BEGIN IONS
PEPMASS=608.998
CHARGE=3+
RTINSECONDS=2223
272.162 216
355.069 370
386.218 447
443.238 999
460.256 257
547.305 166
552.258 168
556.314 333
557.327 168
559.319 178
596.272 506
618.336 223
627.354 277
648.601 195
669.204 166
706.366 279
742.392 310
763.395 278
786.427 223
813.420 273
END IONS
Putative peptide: SALVELGLSAAADALGPGGR
Estimated probability: 0.90
Modifications: none
Calculated monoisotopic mass: 1823.9741 Da
Bond coverage: 7 of 19
Protein: Polyketide synthase type I (MXAN_4529, Q1D3S6)
Position in protein: 967-986
Cleavage: one end was not made by the enzyme
Labelled peaks:
272.162,b3
386.218,y4
443.238,y5
556.314,y6
627.354,y7
742.392,y8
813.420,y9

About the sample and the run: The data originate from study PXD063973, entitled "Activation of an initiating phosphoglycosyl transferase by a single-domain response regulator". This one is from Myxococcus xanthus DK 1622. The sample: strain: DK1622 background; material: cells. Cleaved with trypsin. Fragmentation by HCD; spectra measured on Orbitrap Exploris 480.